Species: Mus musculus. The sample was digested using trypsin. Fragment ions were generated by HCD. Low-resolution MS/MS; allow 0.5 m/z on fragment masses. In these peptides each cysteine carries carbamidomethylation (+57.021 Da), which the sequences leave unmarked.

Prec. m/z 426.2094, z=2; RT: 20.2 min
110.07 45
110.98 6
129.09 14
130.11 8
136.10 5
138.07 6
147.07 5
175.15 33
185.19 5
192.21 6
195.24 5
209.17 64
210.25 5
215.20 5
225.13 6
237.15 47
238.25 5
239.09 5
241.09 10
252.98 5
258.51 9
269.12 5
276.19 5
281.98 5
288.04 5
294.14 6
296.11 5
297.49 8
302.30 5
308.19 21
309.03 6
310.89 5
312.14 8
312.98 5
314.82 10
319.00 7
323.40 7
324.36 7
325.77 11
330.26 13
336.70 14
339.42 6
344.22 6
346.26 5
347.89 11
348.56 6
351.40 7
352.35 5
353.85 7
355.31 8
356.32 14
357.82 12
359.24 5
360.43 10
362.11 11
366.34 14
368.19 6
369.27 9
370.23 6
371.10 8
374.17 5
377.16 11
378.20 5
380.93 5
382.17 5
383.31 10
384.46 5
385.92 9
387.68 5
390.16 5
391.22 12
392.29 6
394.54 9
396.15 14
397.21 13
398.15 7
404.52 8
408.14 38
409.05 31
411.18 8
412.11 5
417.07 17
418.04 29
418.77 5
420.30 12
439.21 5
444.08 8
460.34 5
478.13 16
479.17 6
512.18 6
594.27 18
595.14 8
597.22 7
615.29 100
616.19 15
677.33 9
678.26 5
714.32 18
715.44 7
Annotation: {"y1": 175.15, "y3": 391.22, "y4": 478.13, "y5": 615.29, "y5++": 308.19, "y6": 714.32, "y6++": 357.82, "b2": 237.15, "b6": 677.33, "a2": 209.17, "a3": 346.26, "parent-H2O++": 417.07, "y4 M+1": 479.17, "y5 M+1": 616.19, "b6 M+1": 678.26, "y6 M+1": 715.44}
Proposed sequence: HVHSSER
Reliability: high
Competing matches: none
Mass error: -0.4 ppm | Explained intensity: 34% | Order not fixed by the main ion series: S5-E6